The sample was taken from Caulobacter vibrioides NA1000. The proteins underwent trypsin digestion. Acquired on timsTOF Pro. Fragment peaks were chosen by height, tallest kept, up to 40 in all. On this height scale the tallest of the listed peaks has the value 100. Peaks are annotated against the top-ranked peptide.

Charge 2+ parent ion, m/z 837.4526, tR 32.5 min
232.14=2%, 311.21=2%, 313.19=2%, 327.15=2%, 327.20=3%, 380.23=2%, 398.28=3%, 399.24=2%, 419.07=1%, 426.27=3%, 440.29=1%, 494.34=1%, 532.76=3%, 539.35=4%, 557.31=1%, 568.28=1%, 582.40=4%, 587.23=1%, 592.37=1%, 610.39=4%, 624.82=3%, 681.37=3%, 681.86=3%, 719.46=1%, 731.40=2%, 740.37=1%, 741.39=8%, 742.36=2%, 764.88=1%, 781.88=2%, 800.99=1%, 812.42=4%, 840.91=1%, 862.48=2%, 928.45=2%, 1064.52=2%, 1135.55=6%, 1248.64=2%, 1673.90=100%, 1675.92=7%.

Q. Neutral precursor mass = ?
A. The expression (m/z − 1.00728) × 2 evaluates to 1672.891 Da.

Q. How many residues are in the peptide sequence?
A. It contains 17 residues.

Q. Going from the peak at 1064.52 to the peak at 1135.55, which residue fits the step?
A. A difference of 71.03 is observed; it matches alanine (A), residue mass 71.04.

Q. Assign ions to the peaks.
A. y2 (232.14); y5 (557.31); y7 (741.39); y8 (812.42); y10 (1064.52); y10 2+ (532.76); y11 (1135.55); y11 2+ (568.28); y12 (1248.64); y12 2+ (624.82); y13 2+ (681.37); b4 (313.19); b5 (426.27); b6 (539.35); b7 (610.39); b9 (862.48); b7-H2O (592.37); a7 (582.40); parent (1673.90)

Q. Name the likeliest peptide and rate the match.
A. GGVVLLAHDAPSPVEGR
Match confidence: 0.99